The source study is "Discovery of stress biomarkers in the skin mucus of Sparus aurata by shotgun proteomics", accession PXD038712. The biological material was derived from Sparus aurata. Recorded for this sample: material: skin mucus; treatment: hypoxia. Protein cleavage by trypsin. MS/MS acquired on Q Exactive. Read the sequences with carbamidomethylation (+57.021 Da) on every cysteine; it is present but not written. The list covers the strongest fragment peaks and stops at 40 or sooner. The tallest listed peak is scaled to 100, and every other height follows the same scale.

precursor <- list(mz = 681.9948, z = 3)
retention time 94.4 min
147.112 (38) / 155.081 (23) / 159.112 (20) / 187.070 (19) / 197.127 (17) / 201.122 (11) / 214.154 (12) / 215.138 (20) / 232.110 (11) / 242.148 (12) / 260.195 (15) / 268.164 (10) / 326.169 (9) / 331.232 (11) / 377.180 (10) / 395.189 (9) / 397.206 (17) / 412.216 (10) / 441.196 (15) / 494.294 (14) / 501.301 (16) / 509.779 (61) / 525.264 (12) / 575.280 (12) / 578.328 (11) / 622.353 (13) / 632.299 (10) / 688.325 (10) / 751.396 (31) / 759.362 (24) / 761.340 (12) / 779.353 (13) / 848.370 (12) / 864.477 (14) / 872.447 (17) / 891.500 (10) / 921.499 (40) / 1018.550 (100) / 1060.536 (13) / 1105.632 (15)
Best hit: QLTSYGESCPGLEQYAIK - very high
Modifications: only the fixed ones; Precursor error: +0.3 ppm; Explained intensity: 76%; Bond coverage: 11 of 17; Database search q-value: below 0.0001; Measured neutral mass: 2042.963 Da; Residues the ladder does not order: Q1-L2, T3-E7, S8-C9
Interpreted peaks:
147.112 (38) y(1)+ / 155.081 (23) PG internal / 159.112 (20) none / 187.070 (19) GE internal / 197.127 (17) LT-H2O internal / 201.122 (11) none / 214.154 (12) a(2)+ / 215.138 (20) LT internal / 232.110 (11) none / 242.148 (12) b(2)+ / 260.195 (15) y(2)+ / 268.164 (10) PGL internal / 326.169 (9) b(3)-NH3+ / 331.232 (11) y(3)+ / 377.180 (10) none / 395.189 (9) none / 397.206 (17) PGLE internal / 412.216 (10) b(4)-H2O+ / 441.196 (15) none / 494.294 (14) y(4)+ / 501.301 (16) none / 509.779 (61) y(9)++ / 525.264 (12) PGLEQ internal / 575.280 (12) b(5)-H2O+ / 578.328 (11) none / 622.353 (13) y(5)+ / 632.299 (10) b(6)-H2O+ / 688.325 (10) PGLEQY internal / 751.396 (31) y(6)+ / 759.362 (24) none / 761.340 (12) b(7)-H2O+ / 779.353 (13) b(7)+ / 848.370 (12) b(8)-H2O+ / 864.477 (14) y(7)+ / 872.447 (17) none / 891.500 (10) none / 921.499 (40) y(8)+ / 1018.550 (100) y(9)+ / 1060.536 (13) none / 1105.632 (15) none